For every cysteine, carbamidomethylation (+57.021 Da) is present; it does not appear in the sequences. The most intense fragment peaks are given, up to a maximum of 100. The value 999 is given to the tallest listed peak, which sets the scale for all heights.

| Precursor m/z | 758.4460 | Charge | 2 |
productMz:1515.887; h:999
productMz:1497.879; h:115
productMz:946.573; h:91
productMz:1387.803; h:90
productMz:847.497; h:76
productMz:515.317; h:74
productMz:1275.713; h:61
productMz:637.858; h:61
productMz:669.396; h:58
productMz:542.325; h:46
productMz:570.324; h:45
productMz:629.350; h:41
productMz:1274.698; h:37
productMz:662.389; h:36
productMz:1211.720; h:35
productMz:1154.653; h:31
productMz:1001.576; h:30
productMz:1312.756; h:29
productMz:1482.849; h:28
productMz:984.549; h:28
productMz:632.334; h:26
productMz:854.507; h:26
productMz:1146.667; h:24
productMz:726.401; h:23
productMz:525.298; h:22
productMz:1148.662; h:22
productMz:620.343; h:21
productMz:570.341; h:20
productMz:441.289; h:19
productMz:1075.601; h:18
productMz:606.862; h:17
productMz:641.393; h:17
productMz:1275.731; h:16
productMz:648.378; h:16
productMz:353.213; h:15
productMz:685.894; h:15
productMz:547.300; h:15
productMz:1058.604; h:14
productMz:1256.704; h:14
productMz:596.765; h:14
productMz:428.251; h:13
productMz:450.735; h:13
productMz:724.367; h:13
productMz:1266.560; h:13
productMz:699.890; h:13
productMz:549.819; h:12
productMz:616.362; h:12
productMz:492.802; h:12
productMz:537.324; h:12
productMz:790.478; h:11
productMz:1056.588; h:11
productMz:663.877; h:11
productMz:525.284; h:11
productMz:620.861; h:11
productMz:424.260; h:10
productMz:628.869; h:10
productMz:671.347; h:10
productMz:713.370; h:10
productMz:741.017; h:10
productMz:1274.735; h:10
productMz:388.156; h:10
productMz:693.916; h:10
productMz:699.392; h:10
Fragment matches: b3-NH3 (353.21) | y8(2+) (424.26) | b4 (441.29) | y5 (515.32) | b10(2+) (549.82) | b5 (570.32) | y12-NH3(2+) (629.35) | y12(2+) (637.86) | a6 (641.39) | b12-NH3(2+) (648.38) | y6 (662.39) | b6 (669.40) | y13-NH3(2+) (685.89) | b7 (726.40) | y7 (790.48) | y8 (847.50) | b8 (854.51) | y9 (946.57) | b9-NH3 (984.55) | b9 (1001.58) | y10-NH3 (1058.60) | y10 (1075.60) | y11 (1146.67) | b11 (1211.72) | y12-H2O (1256.70) | y12 (1274.70) | b12 (1312.76) | y13 (1387.80) | parent (1515.89)
Sequence: KLQAEVGKFPLTGK (prob. 99%)
Chemical formula: C70H118N18O19
Calculated mass: 1514.8821 Da
Precursor mass error: -3.0 ppm
Backbone bonds with an ion: 12 of 13
Neutral mass: 1514.877 Da
Residues whose order the peaks leave open: G13-K14

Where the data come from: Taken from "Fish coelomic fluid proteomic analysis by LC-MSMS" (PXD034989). Digest: trypsin. The peptides were measured on timsTOF Pro.